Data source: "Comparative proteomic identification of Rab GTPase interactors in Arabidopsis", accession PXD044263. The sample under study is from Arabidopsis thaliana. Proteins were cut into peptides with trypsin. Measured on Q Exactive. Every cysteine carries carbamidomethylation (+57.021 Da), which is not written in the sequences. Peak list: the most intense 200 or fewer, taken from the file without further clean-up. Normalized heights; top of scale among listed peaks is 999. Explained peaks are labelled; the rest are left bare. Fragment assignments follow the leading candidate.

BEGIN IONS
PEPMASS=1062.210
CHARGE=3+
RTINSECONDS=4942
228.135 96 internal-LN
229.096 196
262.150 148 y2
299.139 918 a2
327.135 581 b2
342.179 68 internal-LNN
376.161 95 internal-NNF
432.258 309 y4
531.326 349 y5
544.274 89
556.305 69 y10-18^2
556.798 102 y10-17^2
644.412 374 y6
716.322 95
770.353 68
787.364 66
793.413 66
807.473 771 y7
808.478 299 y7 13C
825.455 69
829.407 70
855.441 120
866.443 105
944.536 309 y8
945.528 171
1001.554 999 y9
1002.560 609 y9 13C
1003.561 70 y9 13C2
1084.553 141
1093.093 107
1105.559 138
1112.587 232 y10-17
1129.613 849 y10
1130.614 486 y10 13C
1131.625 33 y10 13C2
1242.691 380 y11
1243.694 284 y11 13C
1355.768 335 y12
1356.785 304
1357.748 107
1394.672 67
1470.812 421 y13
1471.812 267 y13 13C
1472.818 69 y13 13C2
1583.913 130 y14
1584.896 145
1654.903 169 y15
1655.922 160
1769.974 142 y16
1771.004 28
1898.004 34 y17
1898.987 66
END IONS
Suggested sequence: YYLNNFADGTKQDAIDLLQGHYIVAVSR [99%]
Modified residues: none
Molecular formula: C144H218N38O44
Calculated monoisotopic mass: 3183.5989 Da
Intensity explained: 81%
Bond coverage: 16 of 27
Residues the ladder does not order: L3-K11, A25-V26, S27-R28